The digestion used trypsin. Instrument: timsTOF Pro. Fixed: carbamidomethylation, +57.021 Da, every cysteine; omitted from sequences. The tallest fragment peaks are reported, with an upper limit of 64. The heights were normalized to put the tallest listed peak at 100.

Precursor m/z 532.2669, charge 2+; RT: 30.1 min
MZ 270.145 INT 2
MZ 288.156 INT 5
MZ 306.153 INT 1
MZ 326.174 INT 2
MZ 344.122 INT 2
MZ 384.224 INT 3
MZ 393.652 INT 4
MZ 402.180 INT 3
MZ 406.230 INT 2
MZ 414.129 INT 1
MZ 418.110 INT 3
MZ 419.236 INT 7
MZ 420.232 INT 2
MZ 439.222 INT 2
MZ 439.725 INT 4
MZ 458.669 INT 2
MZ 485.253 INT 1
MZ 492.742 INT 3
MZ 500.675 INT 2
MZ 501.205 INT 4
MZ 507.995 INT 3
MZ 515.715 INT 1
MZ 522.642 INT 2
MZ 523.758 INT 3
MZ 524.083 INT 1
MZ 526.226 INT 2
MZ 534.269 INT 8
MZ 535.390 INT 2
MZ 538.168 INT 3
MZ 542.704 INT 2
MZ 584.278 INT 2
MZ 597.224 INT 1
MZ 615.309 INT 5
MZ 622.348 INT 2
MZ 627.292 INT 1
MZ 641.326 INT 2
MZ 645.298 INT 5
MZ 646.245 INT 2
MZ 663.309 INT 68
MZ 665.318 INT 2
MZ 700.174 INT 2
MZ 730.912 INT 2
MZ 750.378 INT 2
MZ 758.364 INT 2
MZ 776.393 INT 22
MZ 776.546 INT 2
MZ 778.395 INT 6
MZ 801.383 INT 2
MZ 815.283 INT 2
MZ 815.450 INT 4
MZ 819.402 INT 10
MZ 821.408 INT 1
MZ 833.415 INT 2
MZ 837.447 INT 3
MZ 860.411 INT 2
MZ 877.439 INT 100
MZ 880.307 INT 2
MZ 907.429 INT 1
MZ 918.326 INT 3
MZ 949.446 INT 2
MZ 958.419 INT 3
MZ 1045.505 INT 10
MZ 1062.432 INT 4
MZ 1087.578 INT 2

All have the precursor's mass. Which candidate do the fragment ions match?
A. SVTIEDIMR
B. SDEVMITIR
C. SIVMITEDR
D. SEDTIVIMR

Answer: A (SVTIEDIMR).

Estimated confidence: very high, 99%
Annotation: 270.15 b3-H2O, 288.16 b3, 306.15 y2, 419.24 y3, 439.22 y7++, 523.76 precursor-NH3++, 534.27 y4, 627.29 b6-H2O, 645.30 b6, 663.31 y5, 776.39 y6, 860.41 y7-NH3, 877.44 y7